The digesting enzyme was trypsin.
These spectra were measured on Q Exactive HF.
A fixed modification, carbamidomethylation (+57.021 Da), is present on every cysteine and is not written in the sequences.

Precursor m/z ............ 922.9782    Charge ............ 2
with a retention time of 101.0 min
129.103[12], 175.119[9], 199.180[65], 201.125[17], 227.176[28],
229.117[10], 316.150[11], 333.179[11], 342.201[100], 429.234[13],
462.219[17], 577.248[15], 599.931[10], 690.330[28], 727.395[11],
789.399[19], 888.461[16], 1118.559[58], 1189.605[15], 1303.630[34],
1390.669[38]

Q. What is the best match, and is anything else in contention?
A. LLDLSNATEVVLDEADK - very strong, 99%

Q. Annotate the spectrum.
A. 333.179 -> y3; 462.219 -> y4; 577.248 -> y5; 690.330 -> y6; 789.399 -> y7; 888.461 -> y8; 1118.559 -> y10; 1189.605 -> y11; 1303.630 -> y12; 1390.669 -> y13; 227.176 -> b2; 342.201 -> b3; 727.395 -> b7; 129.103 -> y1-H2O; 316.150 -> y3-NH3; 199.180 -> a2; 201.125 -> LS internal; 229.117 -> LD internal; 429.234 -> LDLS internal

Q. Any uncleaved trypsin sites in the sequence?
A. None were missed.